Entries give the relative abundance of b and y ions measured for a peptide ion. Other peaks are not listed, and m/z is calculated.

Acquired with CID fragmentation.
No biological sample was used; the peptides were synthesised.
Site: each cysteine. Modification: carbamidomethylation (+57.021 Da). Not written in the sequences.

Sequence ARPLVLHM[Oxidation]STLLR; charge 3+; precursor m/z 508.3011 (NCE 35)
163.1028=8 (b3^2+) | 175.1190=93 (y1) | 201.1472=49 (y3^2+) | 228.1455=99 (b2)
269.1790=19 (b5^2+) | 288.2030=35 (y2) | 295.1870=14 (y5^2+) | 325.1983=40 (b3)
325.7210=40 (b6^2+) | 368.7047=38 (y6^2+) | 394.2505=837 (b7^2+) | 401.2871=89 (y3)
437.2342=469 (y7^2+) | 438.2823=72 (b4) | 467.7682=507 (b8^2+) | 493.7762=192 (y8^2+)
502.3347=533 (y4) | 537.3508=292 (b5) | 561.8080=75 (b10^2+) | 589.3668=587 (y5)
599.8525=40 (y10^2+) | 618.3501=122 (b11^2+) | 648.3788=1000 (y11^2+) | 650.4348=794 (b6)
674.8921=163 (b12^2+) | 726.4294=40 (y12^2+) | 736.4022=479 (y6) | 787.4937=90 (b7)
873.4611=60 (y7) | 986.5452=16 (y8) | 1021.5612=1 (b9) | 1085.6135=6 (y9)
1122.6088=6 (b10)

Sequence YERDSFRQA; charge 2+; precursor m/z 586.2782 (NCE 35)
218.1135=74 (y2) | 293.1132=203 (b2) | 374.2146=94 (y3) | 440.2252=1000 (y7^2+)
449.2143=180 (b3) | 477.7250=931 (b7^2+) | 504.7465=161 (y8^2+) | 521.2831=85 (y4)
541.7543=795 (b8^2+) | 564.2413=913 (b4) | 608.3151=791 (y5) | 651.2733=91 (b5)
723.3420=378 (y6) | 798.3417=142 (b6) | 879.4431=20 (y7) | 954.4428=56 (b7)

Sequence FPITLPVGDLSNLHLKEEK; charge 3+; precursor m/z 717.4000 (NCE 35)
245.1284=37 (b2) | 267.1501=5 (y4^2+) | 276.1554=30 (y2) | 358.2125=53 (b3)
392.2216=10 (y6^2+) | 405.1980=16 (y3) | 448.7636=4 (y7^2+) | 459.2602=54 (b4)
505.7851=13 (y8^2+) | 533.2930=36 (y4) | 549.3011=21 (y9^2+) | 572.3442=111 (b5)
605.8431=131 (y10^2+) | 646.3770=76 (y5) | 663.3566=72 (y11^2+) | 669.3970=76 (b6)
691.8674=103 (y12^2+) | 752.9116=28 (b14^2+) | 768.4655=71 (b7) | 783.4359=89 (y6)
789.9279=1000 (y14^2+) | 809.4536=52 (b15^2+) | 825.4869=20 (b8) | 846.4700=260 (y15^2+)
873.5011=49 (b16^2+) | 896.9938=401 (y16^2+) | 938.0223=82 (b17^2+) | 940.5139=72 (b9)
1002.0622=67 (y18^2+) | 1002.5436=147 (b18^2+) | 1010.5629=60 (y8) | 1053.5979=7 (b10)
1097.5950=17 (y9) | 1140.6299=9 (b11) | 1210.6790=19 (y10) | 1254.6729=4 (b12)
1325.7059=4 (y11) | 1367.7570=3 (b13) | 1382.7274=4 (y12) | 1578.8486=3 (y14)